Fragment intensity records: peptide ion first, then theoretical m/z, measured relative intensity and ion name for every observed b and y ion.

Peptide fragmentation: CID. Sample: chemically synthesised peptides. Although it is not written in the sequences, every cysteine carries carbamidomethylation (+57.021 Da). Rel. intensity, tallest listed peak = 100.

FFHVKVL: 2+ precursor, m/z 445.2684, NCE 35
132.102	5	y1
231.170	11	y2
295.144	19	b2
298.200	100	y5²⁺
330.187	3	b5²⁺
359.265	12	y3
371.734	19	y6²⁺
379.721	51	b6²⁺
432.203	27	b3
458.334	20	y4
531.271	13	b4
595.393	75	y5
659.366	14	b5
742.461	4	y6
758.435	19	b6

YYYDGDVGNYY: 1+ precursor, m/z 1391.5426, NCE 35
459.187	1	y3
490.197	2	b3
516.209	2	y4
605.224	4	b4
615.277	8	y5
662.246	3	b5
730.304	2	y6
777.273	15	b6
787.326	10	y7
876.341	30	b7
902.353	7	y8
933.362	11	b8
1047.405	33	b9
1065.416	24	y9
1210.469	100	b10
1228.479	2	y10

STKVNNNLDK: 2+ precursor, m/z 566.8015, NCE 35
189.087	2	b2
262.140	9	y2
317.182	6	b3
375.224	3	y3
379.693	1	b7²⁺
416.250	22	b4
472.762	100	y8²⁺
489.267	6	y4
493.749	4	b9²⁺
523.285	16	y9²⁺
530.293	9	b5
603.310	9	y5
644.336	5	b6
717.353	69	y6
758.379	3	b7
816.421	81	y7
871.463	10	b8
944.516	14	y8
986.490	31	b9